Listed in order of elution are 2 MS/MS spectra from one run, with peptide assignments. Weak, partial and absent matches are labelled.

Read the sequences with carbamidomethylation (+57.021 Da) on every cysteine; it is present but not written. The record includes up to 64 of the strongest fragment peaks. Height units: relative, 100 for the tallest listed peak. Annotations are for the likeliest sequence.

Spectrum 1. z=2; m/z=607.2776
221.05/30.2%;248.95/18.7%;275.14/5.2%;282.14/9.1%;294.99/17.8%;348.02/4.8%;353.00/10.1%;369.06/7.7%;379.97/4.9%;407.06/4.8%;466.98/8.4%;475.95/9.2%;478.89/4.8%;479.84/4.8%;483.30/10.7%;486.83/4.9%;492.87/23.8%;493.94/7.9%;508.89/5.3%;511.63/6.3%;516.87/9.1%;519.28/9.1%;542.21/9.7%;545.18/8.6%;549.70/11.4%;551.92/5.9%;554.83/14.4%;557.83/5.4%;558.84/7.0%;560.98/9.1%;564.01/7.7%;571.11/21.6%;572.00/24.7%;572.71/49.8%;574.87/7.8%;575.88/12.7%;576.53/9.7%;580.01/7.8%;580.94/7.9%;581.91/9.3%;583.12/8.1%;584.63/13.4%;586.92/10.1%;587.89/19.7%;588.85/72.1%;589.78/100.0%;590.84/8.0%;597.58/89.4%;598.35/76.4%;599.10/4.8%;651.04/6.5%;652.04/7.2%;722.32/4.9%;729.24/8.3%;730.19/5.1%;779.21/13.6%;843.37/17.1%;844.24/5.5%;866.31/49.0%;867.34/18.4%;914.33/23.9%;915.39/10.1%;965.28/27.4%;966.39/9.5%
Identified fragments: a_2 = 221.05, b_2 = 248.95, b_3 = 348.02, a_4 = 407.06, y_10++ = 483.30, b_6-H2O = 545.18, y_6 = 651.04, y_7 = 722.32, y_8 = 779.21, y_9 = 866.31, y_9 isotope = 867.34, y_10 = 965.28, y_10 isotope = 966.39
Likeliest peptide: TFVSGACDASAK
Confidence: tentative, 60%

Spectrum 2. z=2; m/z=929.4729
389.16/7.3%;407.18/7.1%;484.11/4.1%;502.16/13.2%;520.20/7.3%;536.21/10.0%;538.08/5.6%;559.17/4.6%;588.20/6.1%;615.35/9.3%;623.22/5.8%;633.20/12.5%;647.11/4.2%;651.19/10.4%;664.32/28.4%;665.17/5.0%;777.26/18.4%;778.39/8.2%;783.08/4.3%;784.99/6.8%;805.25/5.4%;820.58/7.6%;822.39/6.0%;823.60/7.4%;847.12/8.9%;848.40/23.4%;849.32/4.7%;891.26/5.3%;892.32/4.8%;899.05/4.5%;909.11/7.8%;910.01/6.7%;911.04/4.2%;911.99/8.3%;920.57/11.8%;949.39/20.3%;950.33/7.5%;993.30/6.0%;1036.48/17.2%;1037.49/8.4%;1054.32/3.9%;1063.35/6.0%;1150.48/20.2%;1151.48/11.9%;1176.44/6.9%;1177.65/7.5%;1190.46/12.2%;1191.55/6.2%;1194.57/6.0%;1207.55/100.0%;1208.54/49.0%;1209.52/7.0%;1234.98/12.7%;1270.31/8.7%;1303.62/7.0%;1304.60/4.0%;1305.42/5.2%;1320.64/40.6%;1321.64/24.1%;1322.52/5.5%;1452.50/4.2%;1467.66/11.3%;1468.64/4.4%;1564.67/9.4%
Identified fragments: y_3-H2O = 389.16, y_3 = 407.18, b_5-H2O = 520.20, y_4 = 536.21, b_5 = 538.08, a_6 = 623.22, b_6-H2O = 633.20, b_6 = 651.19, y_5 = 664.32, y_5 isotope = 665.17, y_6 = 777.26, y_6 isotope = 778.39, y_14++ = 784.99, b_8-NH3 = 805.25, y_15++ = 820.58, b_8 = 822.39, y_7 = 848.40, y_7 isotope = 849.32, b_9-H2O = 891.26, parent-H2O++ = 920.57, y_8 = 949.39, y_8 isotope = 950.33, b_10-NH3 = 993.30, y_9 = 1036.48, y_9 isotope = 1037.49, b_11-H2O = 1063.35, y_10 = 1150.48, y_10 isotope = 1151.48, b_12-H2O = 1176.44, y_11-NH3 = 1190.46, y_11-NH3 isotope = 1191.55, b_12 = 1194.57, y_11 = 1207.55, y_11 isotope = 1208.54, y_12-NH3 = 1303.62, b_13-NH3 = 1305.42, y_12 = 1320.64, y_12 isotope = 1321.64, b_13 = 1322.52, y_13 = 1467.66, y_13 isotope = 1468.64, b_15 = 1564.67
Likeliest peptide: MSATFIGNSTAIQELFK
Confidence: leaning, 80%
Alternative assignments: M(+15.99)AATFIGNSTAIQELFK (doubtful, 5%)

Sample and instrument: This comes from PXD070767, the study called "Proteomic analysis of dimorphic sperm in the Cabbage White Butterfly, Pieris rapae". The sample is from Pieris rapae rapae. The sample: health: wild-caught adult male. Cleavage enzyme: trypsin. Mass spectrometer Orbitrap Fusion Lumos, fragmentation CID. Fragment masses are of low resolution, good to about 0.5 m/z.